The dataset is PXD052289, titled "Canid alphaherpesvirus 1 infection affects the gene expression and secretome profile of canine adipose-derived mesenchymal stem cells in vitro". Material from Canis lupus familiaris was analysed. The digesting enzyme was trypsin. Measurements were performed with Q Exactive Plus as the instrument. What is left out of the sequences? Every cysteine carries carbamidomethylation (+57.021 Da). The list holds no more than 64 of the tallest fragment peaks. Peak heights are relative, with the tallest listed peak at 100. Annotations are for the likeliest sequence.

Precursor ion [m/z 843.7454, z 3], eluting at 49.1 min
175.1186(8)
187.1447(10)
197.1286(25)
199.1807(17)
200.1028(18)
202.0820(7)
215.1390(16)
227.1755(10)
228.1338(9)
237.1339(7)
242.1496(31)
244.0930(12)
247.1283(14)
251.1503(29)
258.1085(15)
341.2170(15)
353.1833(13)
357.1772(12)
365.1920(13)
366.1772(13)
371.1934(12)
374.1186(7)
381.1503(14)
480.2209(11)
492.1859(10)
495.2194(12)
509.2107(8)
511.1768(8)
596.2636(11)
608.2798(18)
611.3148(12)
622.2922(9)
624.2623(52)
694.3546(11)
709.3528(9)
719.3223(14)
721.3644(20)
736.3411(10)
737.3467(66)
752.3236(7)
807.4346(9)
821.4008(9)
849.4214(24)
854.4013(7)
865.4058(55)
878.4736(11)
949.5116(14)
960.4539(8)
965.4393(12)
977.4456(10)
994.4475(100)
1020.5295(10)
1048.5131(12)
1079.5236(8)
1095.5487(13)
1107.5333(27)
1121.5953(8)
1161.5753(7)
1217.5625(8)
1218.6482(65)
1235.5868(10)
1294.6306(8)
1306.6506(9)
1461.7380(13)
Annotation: b8 (994.4475), b6 (737.3467), b7 (865.4058), b5 (624.2623), internal IQ (242.1496), b2 (251.1503), b9 (1107.5333), y6-H2O (721.3644), internal QA (200.1028), internal VQI (341.2170), internal QE (258.1085), internal DQH (381.1503), y2 (247.1283), internal QHV (365.1920), y9 (1095.5487), b3 (366.1772), internal EIQ-H2O (353.1833), b4 (495.2194), internal QD (244.0930), y5 (611.3148), y3-H2O (357.1772), internal EIQ (371.1934), y8-NH3 (965.4393), internal DQHV (480.2209), a5 (596.2636), b10 (1235.5868), a6 (709.3528), internal VQ (228.1338), y11 (1294.6306), internal HDEE (511.1768), internal QDQH (509.2107), y7 (854.4013), internal DEE (374.1186), internal HV (237.1339)
Rank 1: LHDEEIQELQAQIQDQHVQID - 99%
Modified residues: none
Molecular formula: C107H169N31O40
Error: +0.0 ppm
Explained intensity: 63%
Bonds covered: 13 of 20
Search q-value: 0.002
Precursor neutral mass: 2528.214 Da
Specificity: one end was not made by the enzyme
Order not fixed by the main ion series: L1-H2, A11-Q12, I13-Q14, D15-Q16, H17-Q19, I20-D21